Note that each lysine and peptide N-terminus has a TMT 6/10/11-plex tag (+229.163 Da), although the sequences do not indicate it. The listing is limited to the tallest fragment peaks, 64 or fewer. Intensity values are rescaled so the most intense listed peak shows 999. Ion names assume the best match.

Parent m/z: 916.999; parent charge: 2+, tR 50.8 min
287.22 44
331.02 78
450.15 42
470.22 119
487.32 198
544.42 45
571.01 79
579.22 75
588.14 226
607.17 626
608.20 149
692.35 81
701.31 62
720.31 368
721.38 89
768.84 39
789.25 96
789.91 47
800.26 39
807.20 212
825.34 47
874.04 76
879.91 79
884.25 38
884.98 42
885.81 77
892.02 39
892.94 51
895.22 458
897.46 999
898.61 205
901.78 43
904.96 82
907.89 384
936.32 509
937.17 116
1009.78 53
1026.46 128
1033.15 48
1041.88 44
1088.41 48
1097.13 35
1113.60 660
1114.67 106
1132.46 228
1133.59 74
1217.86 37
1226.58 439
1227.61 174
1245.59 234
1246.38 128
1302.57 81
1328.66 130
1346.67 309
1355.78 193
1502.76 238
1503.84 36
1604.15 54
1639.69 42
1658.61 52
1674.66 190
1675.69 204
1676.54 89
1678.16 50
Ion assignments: 487.32 y4 | 588.14 y5 | 701.31 y6 | 800.26 y7 | 897.46 y8 | 1026.46 y9 | 1113.60 y10 | 1226.58 y11 | 1355.78 y12 | 1502.76 y13 | 331.02 b1 | 607.17 b3 | 720.31 b4 | 807.20 b5 | 936.32 b6 | 1132.46 b8 | 1245.59 b9 | 1346.67 b10 | 1658.61 b13 | 470.22 y4-17 | 789.25 b5-18 | 1328.66 b10-18 | 450.15 a2 | 579.22 a3 | 692.35 a4 | 907.89 parent-18^2+ | 608.20 b3 13C | 721.38 b4 13C | 898.61 y8 13C | 937.17 b6 13C | 1114.67 y10 13C | 1133.59 b8 13C | 1503.84 y13 13C
Sequence: TFEISEPVITPSQR (near certain)
PTMs: only the fixed ones; Intensity explained: 75%; Backbone bonds with an ion: 11 of 13; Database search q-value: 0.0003; Protein: Non-structural maintenance of chromosomes element 4 homolog A (NSMCE4A, Q9NXX6); Residues: 366-379; Measured neutral mass: 1831.983 Da; Stretches of unproven order: P11-Q13

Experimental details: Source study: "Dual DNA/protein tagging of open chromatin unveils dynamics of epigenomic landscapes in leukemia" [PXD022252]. Sample organism: Homo sapiens. Experimental condition: material: nuclear lysate; extract: streptavidin enrichment of biotin-tagged chromatin proteins. The proteins had been digested by trypsin. Acquisition: CID on LTQ Orbitrap. Fragment m/z values are accurate only to about 0.5.